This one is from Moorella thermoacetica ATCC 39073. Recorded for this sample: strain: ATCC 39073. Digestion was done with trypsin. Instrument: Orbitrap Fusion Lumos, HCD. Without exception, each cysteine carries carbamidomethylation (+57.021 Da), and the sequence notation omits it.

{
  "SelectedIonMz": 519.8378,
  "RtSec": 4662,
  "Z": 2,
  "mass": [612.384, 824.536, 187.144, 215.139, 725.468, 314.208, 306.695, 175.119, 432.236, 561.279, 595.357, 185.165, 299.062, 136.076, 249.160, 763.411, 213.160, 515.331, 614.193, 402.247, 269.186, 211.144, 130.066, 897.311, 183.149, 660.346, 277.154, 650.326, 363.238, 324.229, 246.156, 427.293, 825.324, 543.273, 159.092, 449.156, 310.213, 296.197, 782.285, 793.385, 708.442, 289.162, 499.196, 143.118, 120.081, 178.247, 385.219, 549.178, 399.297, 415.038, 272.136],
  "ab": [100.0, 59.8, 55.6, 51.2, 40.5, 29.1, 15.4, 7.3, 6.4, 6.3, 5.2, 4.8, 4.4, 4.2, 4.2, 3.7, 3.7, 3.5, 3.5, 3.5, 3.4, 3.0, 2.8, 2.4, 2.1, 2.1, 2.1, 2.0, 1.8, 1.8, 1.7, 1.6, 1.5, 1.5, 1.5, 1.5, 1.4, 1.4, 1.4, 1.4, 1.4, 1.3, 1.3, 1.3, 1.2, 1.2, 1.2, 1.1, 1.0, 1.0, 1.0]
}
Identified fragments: y1 (175.119); internal LP-CO (183.149); internal LV-CO (185.165); a2 (187.144); internal LP (211.144); internal LV (213.160); b2 (215.139); y2-NH3 (272.136); y2 (289.162); b3-H2O (296.197); y5++ (306.695); internal VLP (310.213); b3 (314.208); internal LPL (324.229); y6++ (363.238); y3-NH3 (385.219); a4 (399.297); y3 (402.247); b4 (427.293); y4 (515.331); y5-NH3 (595.357); y5 (612.384); y6-NH3 (708.442); y6 (725.468); y7 (824.536)
Ranked matches:
* TLVLPLINR	very high
Chemical formula: C48H87N13O12; Calculated monoisotopic mass: 1037.6597 Da; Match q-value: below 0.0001; Observed mass: 1037.661 Da